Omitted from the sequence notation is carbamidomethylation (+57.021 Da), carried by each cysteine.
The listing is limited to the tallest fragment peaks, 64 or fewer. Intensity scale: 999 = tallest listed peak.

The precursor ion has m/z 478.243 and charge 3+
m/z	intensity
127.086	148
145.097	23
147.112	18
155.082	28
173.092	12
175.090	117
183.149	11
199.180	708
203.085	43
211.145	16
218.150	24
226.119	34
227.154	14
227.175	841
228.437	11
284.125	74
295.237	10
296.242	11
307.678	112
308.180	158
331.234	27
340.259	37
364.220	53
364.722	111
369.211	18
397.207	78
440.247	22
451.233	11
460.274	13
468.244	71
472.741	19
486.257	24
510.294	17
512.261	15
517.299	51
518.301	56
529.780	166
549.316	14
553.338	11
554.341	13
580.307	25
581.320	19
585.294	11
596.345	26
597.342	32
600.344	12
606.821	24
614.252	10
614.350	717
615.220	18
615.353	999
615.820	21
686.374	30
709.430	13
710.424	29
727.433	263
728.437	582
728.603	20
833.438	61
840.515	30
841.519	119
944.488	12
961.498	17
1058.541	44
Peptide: AMATPQFHFNLR (confidence 0.90)
Formula: C65H97N19O16S; Theoretical neutral mass: 1431.7081 Da; Backbone bonds with an ion: 7 of 11; Protein: Collagen alpha-5(VI) chain (Col6a5, A0A0G2JTX7); Position in protein: 179-190; Species: Rattus norvegicus; Neutral mass: 1431.707 Da; Order not shown by the fragments: A1-M2, F9-R12
Interpreted peaks: 549.316: y4, 686.374: y5 +H, 833.438: y6 +F, 961.498: y7 +Q, 1058.541: y8 +P, 529.780: y8++, 580.307: y9++ +T, 615.820: y10++ +A, 203.085: b2 +AM, 944.488: y7-NH3, 472.741: y7-NH3++, 606.821: y10-H2O++, 175.090: a2

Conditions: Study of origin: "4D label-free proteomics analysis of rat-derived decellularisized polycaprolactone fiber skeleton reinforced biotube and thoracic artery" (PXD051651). The sample was obtained from Rattus norvegicus. Experimental condition: material: decellularized polycaprolactone fiber reinforced biotube. The enzyme used for digestion was trypsin. Fragment spectra were generated by HCD and measured on Orbitrap Fusion.